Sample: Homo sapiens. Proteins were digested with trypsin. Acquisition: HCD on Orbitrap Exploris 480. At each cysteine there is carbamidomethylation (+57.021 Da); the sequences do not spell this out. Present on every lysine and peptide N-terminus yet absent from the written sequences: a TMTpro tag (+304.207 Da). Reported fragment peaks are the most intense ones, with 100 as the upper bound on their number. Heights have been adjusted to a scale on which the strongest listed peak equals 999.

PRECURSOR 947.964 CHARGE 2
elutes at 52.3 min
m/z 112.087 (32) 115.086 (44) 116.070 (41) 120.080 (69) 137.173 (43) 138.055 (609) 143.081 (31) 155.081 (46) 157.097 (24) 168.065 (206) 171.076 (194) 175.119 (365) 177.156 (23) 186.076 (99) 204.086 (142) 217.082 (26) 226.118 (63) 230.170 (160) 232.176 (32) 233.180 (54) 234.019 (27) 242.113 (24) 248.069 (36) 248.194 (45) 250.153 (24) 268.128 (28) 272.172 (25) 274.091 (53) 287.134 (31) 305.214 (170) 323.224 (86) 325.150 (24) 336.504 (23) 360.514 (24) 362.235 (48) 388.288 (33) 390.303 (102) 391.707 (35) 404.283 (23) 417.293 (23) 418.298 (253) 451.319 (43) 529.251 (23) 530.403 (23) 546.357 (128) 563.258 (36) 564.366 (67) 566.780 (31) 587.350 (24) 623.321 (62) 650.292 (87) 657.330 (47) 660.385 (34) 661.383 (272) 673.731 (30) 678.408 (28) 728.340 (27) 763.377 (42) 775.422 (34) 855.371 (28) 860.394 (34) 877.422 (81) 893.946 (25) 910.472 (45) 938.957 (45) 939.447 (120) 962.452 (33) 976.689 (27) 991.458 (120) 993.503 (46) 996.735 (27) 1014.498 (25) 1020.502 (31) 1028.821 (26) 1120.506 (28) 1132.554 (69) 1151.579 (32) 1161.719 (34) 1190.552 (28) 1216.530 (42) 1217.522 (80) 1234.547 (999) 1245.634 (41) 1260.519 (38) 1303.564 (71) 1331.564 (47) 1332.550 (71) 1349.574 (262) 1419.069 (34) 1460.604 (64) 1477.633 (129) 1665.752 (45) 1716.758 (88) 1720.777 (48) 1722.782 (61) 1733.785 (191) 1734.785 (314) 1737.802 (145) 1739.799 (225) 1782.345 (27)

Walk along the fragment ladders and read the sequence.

The precursor at m/z 947.964, charge 2+, has a neutral mass of 1893.913 Da.

y ladder, starting at 19.018 for water plus a proton, read from the C-terminus:
y1 175.119: +156.101 = R
y(n) 563.258: +388.139 = a stretch that the mass alone does not identify
y(n) 650.292: +87.034 = S
y(n) 763.377: +113.085 = L/I
y(n) 877.422: +114.045 = N
y(n) 991.458: +114.036 = N
y(n) 1120.506: +129.048 = E
y(n) 1234.547: +114.041 = N
y(n) 1349.574: +115.027 = possibly D
y(n) 1477.633: +128.059 = Q
What is left from the last y ion to MH+: 417.29 = L/I with the terminal +304.21

Start at 1.007 (a proton) and follow the b series from the N-terminus:
b1 418.298: +417.291 = L/I with the terminal +304.21
b2 546.357: +128.059 = Q
b3 661.383: +115.026 = possibly D
b4 775.422: +114.039 = N
b(n) 1132.554: +357.132 = a stretch that the mass alone does not identify
b(n) 1245.634: +113.080 = L/I

Partial sequence: LQ[115.026]NENNLS[388.139]R. Each L may be isoleucine.

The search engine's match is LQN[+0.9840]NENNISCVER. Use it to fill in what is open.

Gap 115.026 -> N[+0.9840] (115.027)
Gap 388.139 -> C[+57.0215]VE (388.142)
Calculated mass 1893.918 Da; observed 1893.913 Da.

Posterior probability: 0.99
Peak identities: 175.119 -> y1, 563.258 -> y4, 650.292 -> y5, 763.377 -> y6, 877.422 -> y7, 991.458 -> y8, 1120.506 -> y9, 1234.547 -> y10, 1349.574 -> y11, 1477.633 -> y12, 418.298 -> b1, 546.357 -> b2, 661.383 -> b3, 775.422 -> b4, 1132.554 -> b7, 1245.634 -> b8, 287.134 -> y2-17, 860.394 -> y7-17, 1216.530 -> y10-18, 1217.522 -> y10-17, 1331.564 -> y11-18, 1332.550 -> y11-17, 1460.604 -> y12-17, 390.303 -> a1, 938.957 -> p-18^2+, 939.447 -> p-17^2+, 248.069 -> int(SC), 112.087 -> imm. R-17, 305.214 -> whole tag